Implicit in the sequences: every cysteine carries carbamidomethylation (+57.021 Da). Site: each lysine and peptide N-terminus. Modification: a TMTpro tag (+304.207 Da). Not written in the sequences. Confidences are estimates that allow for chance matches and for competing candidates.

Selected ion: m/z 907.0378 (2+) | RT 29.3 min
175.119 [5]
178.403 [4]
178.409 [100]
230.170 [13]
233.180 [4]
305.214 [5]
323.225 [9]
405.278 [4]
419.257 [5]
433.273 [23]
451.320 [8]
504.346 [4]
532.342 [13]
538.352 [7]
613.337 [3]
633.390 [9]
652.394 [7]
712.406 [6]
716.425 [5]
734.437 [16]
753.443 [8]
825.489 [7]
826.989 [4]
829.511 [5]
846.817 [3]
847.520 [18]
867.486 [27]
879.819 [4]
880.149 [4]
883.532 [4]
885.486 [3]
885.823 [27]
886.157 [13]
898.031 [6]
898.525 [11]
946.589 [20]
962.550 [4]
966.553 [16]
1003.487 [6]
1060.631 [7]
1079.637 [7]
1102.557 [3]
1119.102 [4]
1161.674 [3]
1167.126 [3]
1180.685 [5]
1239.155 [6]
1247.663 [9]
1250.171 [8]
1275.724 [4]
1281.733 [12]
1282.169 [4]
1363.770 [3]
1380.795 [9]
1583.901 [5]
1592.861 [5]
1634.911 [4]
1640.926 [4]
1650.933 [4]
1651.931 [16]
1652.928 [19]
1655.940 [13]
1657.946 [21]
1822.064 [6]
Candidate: QVTTLVNTNSK (99%)
Modifications: only the fixed ones
Formula: C66[13C]14H139N17[15N]4O25
Calculated mass: 1812.0602 Da
Error: +0.5 ppm
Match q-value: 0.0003
Measured neutral mass: 1812.061 Da
Stretches of unproven order: none
Marked peaks:
- 451.320: y(1)
- 538.352: y(2)
- 652.394: y(3)
- 753.443: y(4)
- 867.486: y(5)
- 966.553: y(6)
- 1079.637: y(7)
- 1180.685: y(8)
- 1281.733: y(9)
- 1380.795: y(10)
- 433.273: b(1)
- 532.342: b(2)
- 633.390: b(3)
- 734.437: b(4)
- 847.520: b(5)
- 946.589: b(6)
- 1060.631: b(7)
- 1161.674: b(8)
- 1275.724: b(9)
- 1363.770: y(10)-17
- 716.425: b(4)-18
- 829.511: b(5)-18
- 405.278: a(1)
- 504.346: a(2)
- 898.031: precursor-18(2+)
- 898.525: precursor-17(2+)
- 305.214: intact tag

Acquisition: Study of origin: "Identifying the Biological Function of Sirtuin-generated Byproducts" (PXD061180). The sample was sourced from Homo sapiens. Sample details: strain: HCT116; material: cell lysate; extract: soluble fraction after 48-58 °C heat gradient; multiplexed treatments: water control, O-acetyl-ADP-ribose, ADP-ribose, nicotinamide, NAD, AMP (1 mM each). Cleaved with trypsin. Setup: Orbitrap Fusion Lumos, HCD.